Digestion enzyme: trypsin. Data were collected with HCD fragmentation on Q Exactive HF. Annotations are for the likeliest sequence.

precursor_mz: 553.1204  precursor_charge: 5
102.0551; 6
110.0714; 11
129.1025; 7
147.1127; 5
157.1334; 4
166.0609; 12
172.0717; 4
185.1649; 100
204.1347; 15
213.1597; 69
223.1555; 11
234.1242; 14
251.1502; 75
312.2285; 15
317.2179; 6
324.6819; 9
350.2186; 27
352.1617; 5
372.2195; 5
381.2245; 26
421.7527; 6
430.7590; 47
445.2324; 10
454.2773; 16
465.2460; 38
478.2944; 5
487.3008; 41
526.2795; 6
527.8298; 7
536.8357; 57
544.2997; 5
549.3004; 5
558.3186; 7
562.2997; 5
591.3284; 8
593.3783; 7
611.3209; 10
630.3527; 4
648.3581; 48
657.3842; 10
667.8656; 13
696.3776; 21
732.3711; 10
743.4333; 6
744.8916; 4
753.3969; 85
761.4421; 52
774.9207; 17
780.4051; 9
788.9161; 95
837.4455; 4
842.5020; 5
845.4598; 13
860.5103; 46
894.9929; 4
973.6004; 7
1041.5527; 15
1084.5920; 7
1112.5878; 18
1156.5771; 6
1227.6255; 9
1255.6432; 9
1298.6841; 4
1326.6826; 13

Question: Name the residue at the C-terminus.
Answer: K (lysine).

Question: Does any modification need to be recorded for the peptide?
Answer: No, none.

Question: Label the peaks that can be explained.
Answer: 147.1127: y1 +K, 204.1347: y2 +G, 317.2179: y3 +L, 454.2773: y4 +H, 648.3581: y6 +GH, 324.6819: y6++, 761.4421: y7 +L, 381.2245: y7++, 860.5103: y8 +V, 430.7590: y8++, 973.6004: y9 +I, 487.3008: y9++, 536.8357: y10++ +V, 593.3783: y11++ +I, 251.1502: b2 +LH, 350.2186: b3 +V, 465.2460: b4 +D, 562.2997: b5 +P, 611.3209: b10++, 667.8656: b11++ +L, 696.3776: b12++ +G, 753.3969: b13++ +N, 788.9161: b14++ +A, 526.2795: b14+++, 845.4598: b15++ +I, 894.9929: b16++ +V, 129.1025: y1-H2O, 780.4051: b14-NH3++, 223.1555: a2, 172.0717: internal-GN, 185.1649: internal-IV-CO, 213.1597: internal-IV, 312.2285: internal-VIV, 352.1617: internal-HVD, 445.2324: internal-LGHH, 102.0551: Imm-E, 110.0714: Imm-H

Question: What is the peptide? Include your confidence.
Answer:
#1 LHVDPENFRLLGNAIVIVLGHHLGK [99%]